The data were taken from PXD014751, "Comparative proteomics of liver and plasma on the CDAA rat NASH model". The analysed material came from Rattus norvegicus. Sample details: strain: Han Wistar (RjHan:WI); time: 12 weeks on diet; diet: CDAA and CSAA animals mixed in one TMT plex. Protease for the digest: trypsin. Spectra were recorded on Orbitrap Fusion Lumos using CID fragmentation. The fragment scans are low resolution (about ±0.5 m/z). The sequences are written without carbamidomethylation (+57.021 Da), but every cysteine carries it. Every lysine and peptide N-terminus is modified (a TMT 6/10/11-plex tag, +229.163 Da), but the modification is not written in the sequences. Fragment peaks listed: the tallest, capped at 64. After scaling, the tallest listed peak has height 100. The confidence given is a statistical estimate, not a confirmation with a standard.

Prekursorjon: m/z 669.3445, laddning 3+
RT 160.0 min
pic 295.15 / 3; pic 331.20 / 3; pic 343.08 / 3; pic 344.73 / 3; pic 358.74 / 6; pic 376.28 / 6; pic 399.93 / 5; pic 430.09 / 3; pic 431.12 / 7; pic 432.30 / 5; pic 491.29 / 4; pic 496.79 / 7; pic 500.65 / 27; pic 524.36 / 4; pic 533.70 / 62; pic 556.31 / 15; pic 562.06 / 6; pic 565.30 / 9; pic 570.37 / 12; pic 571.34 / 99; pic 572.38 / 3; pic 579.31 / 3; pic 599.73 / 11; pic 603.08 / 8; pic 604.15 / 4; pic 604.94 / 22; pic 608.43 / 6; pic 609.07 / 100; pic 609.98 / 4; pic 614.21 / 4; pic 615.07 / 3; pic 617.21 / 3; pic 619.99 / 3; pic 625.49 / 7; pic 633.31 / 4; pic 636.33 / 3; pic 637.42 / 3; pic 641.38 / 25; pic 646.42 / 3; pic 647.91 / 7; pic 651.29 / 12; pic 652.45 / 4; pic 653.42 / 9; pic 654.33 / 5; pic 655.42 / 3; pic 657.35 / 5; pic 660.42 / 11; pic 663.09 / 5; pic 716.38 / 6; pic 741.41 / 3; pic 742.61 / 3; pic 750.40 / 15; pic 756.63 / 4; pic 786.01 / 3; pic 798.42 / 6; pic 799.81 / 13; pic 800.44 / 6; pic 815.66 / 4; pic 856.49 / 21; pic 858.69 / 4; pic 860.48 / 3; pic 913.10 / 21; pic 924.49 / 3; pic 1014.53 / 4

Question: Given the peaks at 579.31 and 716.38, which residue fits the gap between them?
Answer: It works out to 137.07, which fits histidine (H) (residue mass 137.06).

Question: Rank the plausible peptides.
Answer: YVSHFETDGPHVLLY
How sure: 99%
Could also be: none

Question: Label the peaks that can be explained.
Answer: 295.15 (y2+); 500.65 (b11+++); 533.70 (b12+++); 571.34 (b13+++); 579.31 (b3+); 604.94 (b8++); 609.07 (b14+++); 633.31 (b9++); 716.38 (b4+); 750.40 (b11++); 799.81 (b12++); 856.49 (b13++); 913.10 (b14++); 1014.53 (y9+)